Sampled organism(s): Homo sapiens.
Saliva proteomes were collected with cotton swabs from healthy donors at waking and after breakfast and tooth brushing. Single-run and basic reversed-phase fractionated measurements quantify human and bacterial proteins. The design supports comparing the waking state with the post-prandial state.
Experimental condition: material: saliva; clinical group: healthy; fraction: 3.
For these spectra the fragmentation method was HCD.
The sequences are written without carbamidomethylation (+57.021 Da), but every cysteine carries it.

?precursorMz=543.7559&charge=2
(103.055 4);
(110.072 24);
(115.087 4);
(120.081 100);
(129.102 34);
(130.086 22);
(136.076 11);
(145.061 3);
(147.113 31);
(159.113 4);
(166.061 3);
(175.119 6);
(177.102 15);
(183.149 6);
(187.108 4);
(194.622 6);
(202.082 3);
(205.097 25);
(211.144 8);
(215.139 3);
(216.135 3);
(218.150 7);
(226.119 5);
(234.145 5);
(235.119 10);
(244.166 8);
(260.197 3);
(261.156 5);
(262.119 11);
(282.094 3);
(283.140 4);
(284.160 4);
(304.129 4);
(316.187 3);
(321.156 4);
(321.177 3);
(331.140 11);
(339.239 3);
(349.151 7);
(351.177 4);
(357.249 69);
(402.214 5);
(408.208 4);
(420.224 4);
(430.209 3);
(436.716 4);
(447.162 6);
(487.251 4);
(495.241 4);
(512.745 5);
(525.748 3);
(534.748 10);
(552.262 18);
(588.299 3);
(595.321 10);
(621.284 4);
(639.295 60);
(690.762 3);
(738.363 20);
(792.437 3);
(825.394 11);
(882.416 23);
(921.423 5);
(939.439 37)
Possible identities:
1. FGGSVSGSSSSK (99%)
Modified residues: none
Elemental formula: C44H71N13O19
Theoretical neutral mass: 1085.4989 Da
Bond coverage: 11 of 11
Protein match: Keratin, type II cytoskeletal 4 (KRT4, P19013)
Taxon: Homo sapiens
Precursor neutral mass: 1085.497 Da
Residues the ladder does not order: none
Fragment annotation:
ion	m/z
immonium F	120.081
y1-H2O	129.102
y1-NH3	130.086
int(GS)	145.061
y1	147.113
int(SV-CO)	159.113
a2	177.102
int(SV)	187.108
int(GGS)	202.082
b2	205.097
y2-H2O	216.135
y2	234.145
b3	262.119
a4	321.156
y3	321.177
b4-H2O	331.140
b4	349.151
y4	408.208
b5-H2O	430.209
y5	495.241
parent-H2O 2+	534.748
y6	552.262
y7-H2O	621.284
y7	639.295
y8	738.363
y9	825.394
y10	882.416
y11-H2O	921.423
y11	939.439